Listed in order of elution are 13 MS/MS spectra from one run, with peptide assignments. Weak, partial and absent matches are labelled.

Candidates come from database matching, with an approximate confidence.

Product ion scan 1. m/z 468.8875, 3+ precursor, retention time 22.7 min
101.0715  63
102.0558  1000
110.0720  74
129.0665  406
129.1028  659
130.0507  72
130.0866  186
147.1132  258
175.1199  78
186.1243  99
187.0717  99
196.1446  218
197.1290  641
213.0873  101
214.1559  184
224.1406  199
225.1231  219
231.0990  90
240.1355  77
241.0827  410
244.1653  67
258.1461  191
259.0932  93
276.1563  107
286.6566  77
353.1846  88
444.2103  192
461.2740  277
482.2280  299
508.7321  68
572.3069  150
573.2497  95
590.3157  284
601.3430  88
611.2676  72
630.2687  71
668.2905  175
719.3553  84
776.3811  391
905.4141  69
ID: QIEEEGEEGKEK
Certainty: 99%
Peak labels:
a(1): 101.0715
immonium E: 102.0558
y(1)-H2O: 129.1028
y(1)-NH3: 130.0866
y(1): 147.1132
int(GK): 186.1243
int(EG): 187.0717
a(2): 214.1559
b(2)-H2O: 224.1406
b(2)-NH3: 225.1231
int(EE-CO): 231.0990
int(EE-H2O): 241.0827
y(2)-H2O: 258.1461
int(EE): 259.0932
y(2): 276.1563
y(5)-H2O++: 286.6566
b(3)-H2O: 353.1846
y(8)-H2O++: 444.2103
y(4): 461.2740
b(4)-H2O: 482.2280
y(9)-H2O++: 508.7321
y(5)-H2O: 572.3069
y(10)-H2O++: 573.2497
y(5): 590.3157
b(5)-H2O: 611.2676
b(6)-H2O: 668.2905
y(6): 719.3553
y(7): 776.3811

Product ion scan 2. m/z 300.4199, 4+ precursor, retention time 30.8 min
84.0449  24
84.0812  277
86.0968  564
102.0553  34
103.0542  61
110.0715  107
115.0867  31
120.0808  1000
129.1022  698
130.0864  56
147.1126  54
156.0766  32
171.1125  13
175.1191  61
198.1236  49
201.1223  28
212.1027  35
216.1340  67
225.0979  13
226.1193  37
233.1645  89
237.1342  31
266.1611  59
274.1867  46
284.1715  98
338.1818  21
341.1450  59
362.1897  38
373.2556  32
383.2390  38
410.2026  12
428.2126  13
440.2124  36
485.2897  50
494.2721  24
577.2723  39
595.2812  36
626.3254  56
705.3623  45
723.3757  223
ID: FISKPNEVHK
Certainty: 99%
Peak labels:
immonium E-H2O: 84.0449
immonium K-NH3: 84.0812
immonium L/I: 86.0968
immonium E: 102.0553
immonium H: 110.0715
immonium F: 120.0808
y(1)-H2O: 129.1022
y(1)-NH3: 130.0864
y(1): 147.1126
int(SK-H2O): 198.1236
int(IS): 201.1223
int(PN): 212.1027
int(SK): 216.1340
a(2): 233.1645
int(VH): 237.1342
y(2)-H2O: 266.1611
y(2): 284.1715
int(PNE): 341.1450
y(6)++: 362.1897
y(3): 383.2390
int(PNEV): 440.2124
y(4)-H2O: 494.2721
int(PNEVH): 577.2723
y(5): 626.3254
y(6)-H2O: 705.3623
y(6): 723.3757

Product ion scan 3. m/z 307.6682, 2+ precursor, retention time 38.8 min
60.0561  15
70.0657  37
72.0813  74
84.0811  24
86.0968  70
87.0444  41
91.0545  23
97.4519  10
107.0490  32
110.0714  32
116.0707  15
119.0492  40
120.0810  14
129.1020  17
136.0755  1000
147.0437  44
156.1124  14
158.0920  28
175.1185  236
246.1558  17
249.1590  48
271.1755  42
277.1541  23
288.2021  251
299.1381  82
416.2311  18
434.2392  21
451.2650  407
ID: not identified

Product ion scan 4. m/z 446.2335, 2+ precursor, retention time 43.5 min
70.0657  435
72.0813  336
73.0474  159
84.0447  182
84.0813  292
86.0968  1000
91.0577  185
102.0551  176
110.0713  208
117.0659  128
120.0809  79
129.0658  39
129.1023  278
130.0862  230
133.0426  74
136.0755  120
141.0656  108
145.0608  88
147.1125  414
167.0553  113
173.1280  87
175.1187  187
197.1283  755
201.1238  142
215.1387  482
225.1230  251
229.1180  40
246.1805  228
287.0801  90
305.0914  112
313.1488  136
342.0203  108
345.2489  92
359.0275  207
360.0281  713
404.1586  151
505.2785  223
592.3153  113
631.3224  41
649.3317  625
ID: ELGSC[+57.0215]VVK
Certainty: 99%
Peak labels:
immonium V: 72.0813
immonium E-H2O: 84.0447
immonium K-NH3: 84.0813
immonium L/I: 86.0968
a(1): 102.0551
int(GS-CO): 117.0659
y(1)-H2O: 129.1023
y(1)-NH3: 130.0862
immonium C(cam): 133.0426
int(GS): 145.0608
y(1): 147.1125
a(2): 215.1387
b(2)-H2O: 225.1230
y(2): 246.1805
int(GSC[+57.0215]-H2O): 287.0801
int(GSC[+57.0215]): 305.0914
y(3): 345.2489
int(GSC[+57.0215]V): 404.1586
y(4): 505.2785
y(5): 592.3153
y(6)-H2O: 631.3224
y(6): 649.3317

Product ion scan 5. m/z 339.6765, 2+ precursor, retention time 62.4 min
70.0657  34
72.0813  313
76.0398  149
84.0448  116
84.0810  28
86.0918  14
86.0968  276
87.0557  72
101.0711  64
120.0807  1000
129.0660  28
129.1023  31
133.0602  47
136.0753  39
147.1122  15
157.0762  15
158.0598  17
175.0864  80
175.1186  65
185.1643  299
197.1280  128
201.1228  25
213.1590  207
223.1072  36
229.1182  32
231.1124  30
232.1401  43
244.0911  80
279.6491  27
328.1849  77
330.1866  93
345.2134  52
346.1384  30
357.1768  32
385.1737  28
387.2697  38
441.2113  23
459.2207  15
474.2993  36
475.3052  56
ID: no peptide assigned

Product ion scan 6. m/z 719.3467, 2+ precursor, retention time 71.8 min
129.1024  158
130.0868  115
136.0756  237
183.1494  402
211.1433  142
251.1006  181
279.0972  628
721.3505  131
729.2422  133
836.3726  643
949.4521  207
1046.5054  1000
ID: YDIPLDSNTNASK
Certainty: 90%
Peak labels:
y(1)-H2O: 129.1024
y(1)-NH3: 130.0868
immonium Y: 136.0756
int(IP-CO): 183.1494
int(IP): 211.1433
a(2): 251.1006
b(2): 279.0972
y(7): 721.3505
y(8): 836.3726
y(9): 949.4521
y(10): 1046.5054

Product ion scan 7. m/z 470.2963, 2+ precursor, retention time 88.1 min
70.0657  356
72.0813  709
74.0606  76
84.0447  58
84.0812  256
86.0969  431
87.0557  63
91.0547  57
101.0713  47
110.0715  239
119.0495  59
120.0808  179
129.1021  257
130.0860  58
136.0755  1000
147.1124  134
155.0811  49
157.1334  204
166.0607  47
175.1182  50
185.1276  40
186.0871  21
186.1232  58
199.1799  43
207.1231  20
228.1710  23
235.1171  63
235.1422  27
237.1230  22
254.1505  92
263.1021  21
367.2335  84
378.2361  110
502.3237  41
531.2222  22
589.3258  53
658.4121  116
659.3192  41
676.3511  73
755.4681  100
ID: ALPGVLIEK
Certainty: 98%
Peak labels:
immonium P: 70.0657
immonium V: 72.0813
immonium E-H2O: 84.0447
immonium K-NH3: 84.0812
immonium L/I: 86.0969
y(1)-H2O: 129.1021
y(1)-NH3: 130.0860
y(1): 147.1124
int(PG): 155.0811
a(2): 157.1334
b(2): 185.1276
int(PGV): 254.1505
int(LPGV): 367.2335
y(7)++: 378.2361
y(4): 502.3237
y(6): 658.4121
y(7): 755.4681

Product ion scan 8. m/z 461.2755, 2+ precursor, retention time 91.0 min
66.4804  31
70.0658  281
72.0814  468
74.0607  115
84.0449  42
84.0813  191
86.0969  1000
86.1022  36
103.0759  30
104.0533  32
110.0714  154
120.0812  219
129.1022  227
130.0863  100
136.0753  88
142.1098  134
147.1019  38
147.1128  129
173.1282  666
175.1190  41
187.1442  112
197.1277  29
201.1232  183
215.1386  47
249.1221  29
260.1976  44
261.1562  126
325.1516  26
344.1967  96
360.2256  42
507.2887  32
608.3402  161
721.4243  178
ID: SLITFVNK
Certainty: 95%
Peak labels:
immonium V: 72.0814
immonium T: 74.0607
immonium K-NH3: 84.0813
immonium L/I: 86.0969
immonium F: 120.0812
y(1)-H2O: 129.1022
y(1)-NH3: 130.0863
y(1): 147.1128
a(2): 173.1282
int(IT-CO): 187.1442
int(IT-H2O): 197.1277
b(2): 201.1232
int(IT): 215.1386
int(TF): 249.1221
y(2): 261.1562
y(3): 360.2256
y(4): 507.2887
y(5): 608.3402
y(6): 721.4243

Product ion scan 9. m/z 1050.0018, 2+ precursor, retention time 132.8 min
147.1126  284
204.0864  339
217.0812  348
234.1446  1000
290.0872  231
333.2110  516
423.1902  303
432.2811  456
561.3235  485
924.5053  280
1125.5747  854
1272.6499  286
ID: [-17.0265]-QLSEGQNSFSNSYLEVVSK
Certainty: 90%
Peak labels:
y(1): 147.1126
int(SE): 217.0812
y(2): 234.1446
y(3): 333.2110
b(4)-H2O: 423.1902
y(4): 432.2811
y(5): 561.3235
y(8): 924.5053
y(10): 1125.5747
y(11): 1272.6499

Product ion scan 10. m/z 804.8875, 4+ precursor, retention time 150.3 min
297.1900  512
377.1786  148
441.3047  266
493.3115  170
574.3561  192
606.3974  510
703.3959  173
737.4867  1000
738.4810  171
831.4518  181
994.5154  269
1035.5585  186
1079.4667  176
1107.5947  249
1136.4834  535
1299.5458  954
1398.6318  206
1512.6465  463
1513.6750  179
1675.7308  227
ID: unknown

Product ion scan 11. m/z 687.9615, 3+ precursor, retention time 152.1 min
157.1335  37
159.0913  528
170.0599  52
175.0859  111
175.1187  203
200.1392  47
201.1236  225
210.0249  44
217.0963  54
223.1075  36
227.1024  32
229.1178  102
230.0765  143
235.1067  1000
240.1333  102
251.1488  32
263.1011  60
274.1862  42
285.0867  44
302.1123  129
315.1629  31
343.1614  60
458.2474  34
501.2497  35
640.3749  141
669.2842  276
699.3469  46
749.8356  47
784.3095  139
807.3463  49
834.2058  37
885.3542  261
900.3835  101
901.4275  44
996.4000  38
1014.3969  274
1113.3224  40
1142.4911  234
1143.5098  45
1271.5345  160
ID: no reliable match

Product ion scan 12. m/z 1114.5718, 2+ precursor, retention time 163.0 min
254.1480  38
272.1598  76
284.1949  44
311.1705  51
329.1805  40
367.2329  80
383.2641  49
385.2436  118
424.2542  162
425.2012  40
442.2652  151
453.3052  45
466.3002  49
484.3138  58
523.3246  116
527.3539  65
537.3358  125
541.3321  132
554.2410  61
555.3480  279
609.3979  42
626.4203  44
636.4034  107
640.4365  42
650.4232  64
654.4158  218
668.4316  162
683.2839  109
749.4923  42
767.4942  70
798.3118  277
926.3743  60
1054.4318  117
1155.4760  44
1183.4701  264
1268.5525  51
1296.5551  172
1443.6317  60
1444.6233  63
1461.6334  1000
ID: unknown

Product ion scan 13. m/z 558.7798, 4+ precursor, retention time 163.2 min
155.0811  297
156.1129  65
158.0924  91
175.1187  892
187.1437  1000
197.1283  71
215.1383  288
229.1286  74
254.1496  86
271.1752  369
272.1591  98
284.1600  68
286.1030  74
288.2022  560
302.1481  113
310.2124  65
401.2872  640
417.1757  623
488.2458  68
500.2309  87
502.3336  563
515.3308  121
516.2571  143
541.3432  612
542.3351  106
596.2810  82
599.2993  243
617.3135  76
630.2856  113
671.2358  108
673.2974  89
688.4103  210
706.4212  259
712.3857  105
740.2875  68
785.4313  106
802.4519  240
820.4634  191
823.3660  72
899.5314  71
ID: no confident match

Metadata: The digest was prepared with trypsin. Source instrument: Q Exactive Plus.